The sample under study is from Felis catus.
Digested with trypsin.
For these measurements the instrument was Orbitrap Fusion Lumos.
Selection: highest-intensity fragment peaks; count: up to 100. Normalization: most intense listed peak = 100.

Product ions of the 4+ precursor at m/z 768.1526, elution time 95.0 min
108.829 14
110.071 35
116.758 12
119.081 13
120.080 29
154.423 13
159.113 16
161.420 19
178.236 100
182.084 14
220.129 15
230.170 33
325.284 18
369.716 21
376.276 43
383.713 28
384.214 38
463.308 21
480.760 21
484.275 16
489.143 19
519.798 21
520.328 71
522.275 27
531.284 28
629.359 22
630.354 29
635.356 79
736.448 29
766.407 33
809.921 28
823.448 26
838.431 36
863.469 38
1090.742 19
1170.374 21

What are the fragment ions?
110.071 -> immonium H, 120.080 -> immonium F, 230.170 -> cleaved tag, 376.276 -> y1, 463.308 -> y2, 480.760 -> b6(2+), 520.328 -> y3, 522.275 -> b7-H2O(2+), 531.284 -> b7(2+), 630.354 -> b9(2+), 635.356 -> y4, 766.407 -> b12(2+), 809.921 -> b13(2+), 823.448 -> b5, 838.431 -> b14(2+), 863.469 -> y6

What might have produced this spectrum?
(+229.16)-LHDEVHTVVASNSGPTFSVEVDGSK(+229.16)
How sure: almost certain, 99%